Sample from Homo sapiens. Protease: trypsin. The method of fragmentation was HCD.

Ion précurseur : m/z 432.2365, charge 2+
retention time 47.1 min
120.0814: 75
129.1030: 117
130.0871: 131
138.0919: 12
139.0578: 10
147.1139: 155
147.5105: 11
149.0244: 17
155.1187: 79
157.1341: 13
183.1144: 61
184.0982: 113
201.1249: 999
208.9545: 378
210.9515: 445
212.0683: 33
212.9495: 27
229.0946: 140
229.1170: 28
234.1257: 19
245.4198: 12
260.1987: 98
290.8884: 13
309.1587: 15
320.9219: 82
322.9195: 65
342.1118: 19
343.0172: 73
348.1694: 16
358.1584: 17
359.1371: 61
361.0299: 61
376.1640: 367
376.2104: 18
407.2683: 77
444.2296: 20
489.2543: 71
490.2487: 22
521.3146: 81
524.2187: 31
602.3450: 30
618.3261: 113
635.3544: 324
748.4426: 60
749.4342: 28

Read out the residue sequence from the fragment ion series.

The 2+ precursor ion, m/z 432.2365, has neutral mass 862.458 Da.

In the y series, reading runs from the C-terminus and begins at water plus a proton (19.018):
y1 147.1139: +128.0961 = K
y2 260.1987: +113.0848 = L/I
y3 407.2683: +147.0696 = F
y4 521.3146: +114.0463 = N
y5 635.3544: +114.0398 = N
y6 748.4426: +113.0882 = L/I
Going from the last y ion to the whole peptide (MH+): 115.02 = D

The matched sequence, DLNNFIK, has a theoretical mass of 862.455 Da. These steps cannot tell L from I.

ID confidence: confident
Annotation:
* 120.0814 = imm F
* 129.1030 = y1-H2O
* 130.0871 = y1-NH3
* 147.1139 = y1
* 201.1249 = a2
* 229.0946 = NN internal
* 229.1170 = b2
* 260.1987 = y2
* 376.1640 = NNF internal
* 407.2683 = y3
* 521.3146 = y4
* 618.3261 = y5-NH3
* 635.3544 = y5
* 748.4426 = y6